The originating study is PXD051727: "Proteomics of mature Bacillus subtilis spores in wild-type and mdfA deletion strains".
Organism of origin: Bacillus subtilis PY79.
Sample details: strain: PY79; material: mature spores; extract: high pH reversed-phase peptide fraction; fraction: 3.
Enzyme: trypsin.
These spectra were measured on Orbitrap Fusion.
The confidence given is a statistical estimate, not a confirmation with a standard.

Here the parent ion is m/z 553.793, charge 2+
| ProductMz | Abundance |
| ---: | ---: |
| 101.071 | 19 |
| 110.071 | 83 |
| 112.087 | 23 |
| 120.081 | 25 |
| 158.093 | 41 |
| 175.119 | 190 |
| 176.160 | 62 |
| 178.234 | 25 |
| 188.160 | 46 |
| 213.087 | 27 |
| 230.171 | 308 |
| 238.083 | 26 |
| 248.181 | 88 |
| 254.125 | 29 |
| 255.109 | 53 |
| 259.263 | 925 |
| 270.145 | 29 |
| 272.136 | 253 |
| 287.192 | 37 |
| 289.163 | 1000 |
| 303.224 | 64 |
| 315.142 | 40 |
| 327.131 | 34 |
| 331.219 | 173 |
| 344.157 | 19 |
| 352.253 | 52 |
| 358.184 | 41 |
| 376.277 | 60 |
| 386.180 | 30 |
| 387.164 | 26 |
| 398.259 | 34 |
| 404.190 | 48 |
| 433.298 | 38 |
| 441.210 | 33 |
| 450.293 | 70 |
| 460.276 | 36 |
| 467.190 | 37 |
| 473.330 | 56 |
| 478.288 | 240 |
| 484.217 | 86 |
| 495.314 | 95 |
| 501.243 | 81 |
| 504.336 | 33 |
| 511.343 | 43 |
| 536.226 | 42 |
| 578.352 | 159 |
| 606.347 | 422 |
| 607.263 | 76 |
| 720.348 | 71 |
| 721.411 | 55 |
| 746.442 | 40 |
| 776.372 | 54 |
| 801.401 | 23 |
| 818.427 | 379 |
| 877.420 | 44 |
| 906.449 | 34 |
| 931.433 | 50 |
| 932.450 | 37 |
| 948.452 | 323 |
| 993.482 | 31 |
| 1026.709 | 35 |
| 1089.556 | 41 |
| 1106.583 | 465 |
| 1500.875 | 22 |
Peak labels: 175.12 (y1 +R), 289.16 (y2 +N), 404.19 (y3 +N[Deamidated]), 501.24 (y4 +P), 776.37 (y6 +FQ), 331.22 (b1 +[TMT6plex]-T), 478.29 (b2 +F), 606.35 (b3 +Q), 818.43 (b5 +PN[Deamidated]), 158.09 (y1-NH3), 272.14 (y2-NH3), 386.18 (y3-H2O), 387.16 (y3-NH3), 484.22 (y4-NH3), 460.28 (b2-H2O), 801.40 (b5-NH3), 303.22 (a1), 450.29 (a2), 578.35 (a3), 1106.58 (precursor), 213.09 (PN[Deamidated] internal), 327.13 (PN[Deamidated]N internal), 101.07 (immonium Q), 112.09 (immonium R-NH3), 120.08 (immonium F), 230.17 (intact tag)
Hits:
* [TMT6plex]-TFQPN[Deamidated]NR (prob. 0.99)
Modifications: a TMT 6/10/11-plex tag on the N-terminus and deamidation on N5; Calculated mass: 1105.5719 Da; Intensity explained: 60%; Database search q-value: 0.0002; Protein match: Large ribosomal subunit protein bL34 (rpmH, P05647); Precursor neutral mass: 1105.571 Da